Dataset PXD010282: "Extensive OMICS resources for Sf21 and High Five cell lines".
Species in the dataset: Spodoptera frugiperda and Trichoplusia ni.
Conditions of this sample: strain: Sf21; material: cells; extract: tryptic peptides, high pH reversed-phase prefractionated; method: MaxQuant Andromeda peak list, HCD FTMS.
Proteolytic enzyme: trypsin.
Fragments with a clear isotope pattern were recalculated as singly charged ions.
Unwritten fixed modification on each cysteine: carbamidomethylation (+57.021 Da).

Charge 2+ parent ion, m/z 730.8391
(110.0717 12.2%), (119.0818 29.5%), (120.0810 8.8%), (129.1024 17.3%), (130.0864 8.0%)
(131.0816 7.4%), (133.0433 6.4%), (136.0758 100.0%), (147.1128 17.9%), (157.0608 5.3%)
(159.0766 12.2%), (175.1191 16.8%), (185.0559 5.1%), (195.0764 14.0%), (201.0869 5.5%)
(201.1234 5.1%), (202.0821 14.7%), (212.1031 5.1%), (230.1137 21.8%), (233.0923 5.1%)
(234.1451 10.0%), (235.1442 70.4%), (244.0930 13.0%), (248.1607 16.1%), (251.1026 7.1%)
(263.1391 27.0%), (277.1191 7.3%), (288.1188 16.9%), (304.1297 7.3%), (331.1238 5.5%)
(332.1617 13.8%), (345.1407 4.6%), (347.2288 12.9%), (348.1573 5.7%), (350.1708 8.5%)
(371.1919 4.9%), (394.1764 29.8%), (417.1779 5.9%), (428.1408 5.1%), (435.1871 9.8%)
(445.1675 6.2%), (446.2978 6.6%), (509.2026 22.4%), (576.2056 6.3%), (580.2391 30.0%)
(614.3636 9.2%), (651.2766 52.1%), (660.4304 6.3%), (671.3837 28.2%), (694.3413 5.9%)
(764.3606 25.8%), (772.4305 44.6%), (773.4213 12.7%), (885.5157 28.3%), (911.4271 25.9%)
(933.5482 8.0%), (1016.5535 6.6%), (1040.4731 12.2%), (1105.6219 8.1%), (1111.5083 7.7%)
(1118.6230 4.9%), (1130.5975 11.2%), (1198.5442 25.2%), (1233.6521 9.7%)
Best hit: VYSAEFIAADCSK - 0.99
Chemical formula: C64H97N15O22S | Theoretical neutral mass: 1459.6653 Da | Matched intensity: 60% | Backbone bonds with an ion: 11 of 12 | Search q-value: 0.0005 | Neutral mass: 1459.664 Da | Stretches of unproven order: V1-Y2
Assignments: 120.08 = imm(F); 129.10 = y1-H2O; 130.09 = y1-NH3; 131.08 = int. SA-CO; 133.04 = imm(C(cam)); 136.08 = imm(Y); 147.11 = y1; 159.08 = int. SA; 201.09 = int. AE; 233.09 = int. YS-H2O; 234.15 = y2; 235.14 = a2; 251.10 = int. YS; 263.14 = b2; 277.12 = int. EF; 288.12 = int. SAE; 332.16 = b3-H2O; 348.16 = int. AEF; 350.17 = b3; 371.19 = int. IAAD; 394.18 = y3; 435.19 = int. SAEF; 509.20 = y4; 580.24 = y5; 651.28 = y6; 764.36 = y7; 911.43 = y8; 1040.47 = y9; 1111.51 = y10; 1198.54 = y11